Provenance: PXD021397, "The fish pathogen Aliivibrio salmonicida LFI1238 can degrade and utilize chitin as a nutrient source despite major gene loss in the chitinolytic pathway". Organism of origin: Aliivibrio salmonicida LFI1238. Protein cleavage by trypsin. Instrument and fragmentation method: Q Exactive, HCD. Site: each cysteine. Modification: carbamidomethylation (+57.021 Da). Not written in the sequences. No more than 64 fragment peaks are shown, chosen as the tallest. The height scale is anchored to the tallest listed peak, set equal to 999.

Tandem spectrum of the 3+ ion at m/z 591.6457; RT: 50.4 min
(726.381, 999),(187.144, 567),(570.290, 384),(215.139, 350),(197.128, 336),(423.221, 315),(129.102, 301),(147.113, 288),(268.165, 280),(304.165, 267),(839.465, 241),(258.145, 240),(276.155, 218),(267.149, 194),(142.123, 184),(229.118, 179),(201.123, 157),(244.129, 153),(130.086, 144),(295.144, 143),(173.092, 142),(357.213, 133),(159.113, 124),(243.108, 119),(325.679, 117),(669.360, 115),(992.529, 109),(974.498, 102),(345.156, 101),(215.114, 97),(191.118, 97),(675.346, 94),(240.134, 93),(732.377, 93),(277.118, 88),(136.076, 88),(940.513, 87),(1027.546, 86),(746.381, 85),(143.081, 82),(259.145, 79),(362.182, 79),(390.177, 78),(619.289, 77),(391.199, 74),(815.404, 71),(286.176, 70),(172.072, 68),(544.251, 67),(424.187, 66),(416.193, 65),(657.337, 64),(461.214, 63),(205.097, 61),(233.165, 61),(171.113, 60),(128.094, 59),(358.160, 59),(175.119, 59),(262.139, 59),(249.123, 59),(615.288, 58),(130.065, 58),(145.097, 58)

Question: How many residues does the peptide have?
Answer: Number of residues: 18.

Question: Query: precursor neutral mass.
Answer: Taking the proton mass 1.00728 off the m/z and then multiplying by 3 gives 1771.915 Da.

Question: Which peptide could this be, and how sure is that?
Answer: ITAAFGGGASTIGVFFEK (secure)

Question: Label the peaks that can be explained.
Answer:
* 147.11 = y1+
* 276.16 = y2+
* 423.22 = y3+
* 570.29 = y4+
* 669.36 = y5+
* 726.38 = y6+
* 839.47 = y7+
* 940.51 = y8+
* 1027.55 = y9+
* 215.14 = b2+
* 286.18 = b3+
* 357.21 = b4+
* 675.35 = b8+
* 746.38 = b9+
* 129.10 = y1-H2O+
* 130.09 = y1-NH3+
* 258.15 = y2-H2O+
* 197.13 = b2-H2O+
* 268.17 = b3-H2O+
* 657.34 = b8-H2O+
* 815.40 = b10-H2O+
* 187.14 = a2+
* 143.08 = AA internal
* 145.10 = TA-CO internal
* 171.11 = IG internal
* 172.07 = GGG internal
* 173.09 = TA internal
* 205.10 = FG internal
* 243.11 = GGGA internal
* 244.13 = TAA internal
* 249.12 = FE-CO internal
* 267.15 = FF-CO internal
* 277.12 = FE internal
* 295.14 = FF internal
* 304.17 = GVF internal
* 391.20 = TAAF internal
* 424.19 = FFE internal

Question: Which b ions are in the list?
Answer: b2, b3, b4, b8 and b9.

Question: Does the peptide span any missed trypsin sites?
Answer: Missed cleavages: none.